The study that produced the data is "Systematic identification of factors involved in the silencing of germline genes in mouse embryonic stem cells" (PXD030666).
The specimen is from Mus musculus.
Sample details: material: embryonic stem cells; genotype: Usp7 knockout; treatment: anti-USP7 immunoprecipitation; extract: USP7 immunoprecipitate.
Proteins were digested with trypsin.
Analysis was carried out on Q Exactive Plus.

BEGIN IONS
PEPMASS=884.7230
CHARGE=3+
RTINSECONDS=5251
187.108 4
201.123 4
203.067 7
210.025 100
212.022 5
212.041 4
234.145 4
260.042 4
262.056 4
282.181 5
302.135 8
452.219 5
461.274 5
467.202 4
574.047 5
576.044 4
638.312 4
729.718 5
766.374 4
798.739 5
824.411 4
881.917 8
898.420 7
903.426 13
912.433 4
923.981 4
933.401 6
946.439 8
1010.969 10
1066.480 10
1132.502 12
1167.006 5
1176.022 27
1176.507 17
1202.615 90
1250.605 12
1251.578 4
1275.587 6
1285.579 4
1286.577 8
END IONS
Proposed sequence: SDVSDQEEDEESERC(cam)PVSINLSK
Conf.: fairly high, 90%
Runners-up: n/a
Modified residues: carbamidomethylation on C15
Explained intensity: 24%
Cleavages seen: 9 of 22
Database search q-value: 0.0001
Species: Mus musculus
Observed mass: 2651.147 Da
Order not fixed by the main ion series: S1-D2, D5-Q6, E10-I19, N20-L21, S22-K23
Fragment matches: y2+ (234.145), y4+ (461.274), y14++ (824.411), y15++ (881.917), y16++ (946.439), y17++ (1010.969), y19++ (1132.502), y20++ (1176.022), b2+ (203.067), b3+ (302.135), y18-NH3++ (1066.480), y20-H2O++ (1167.006)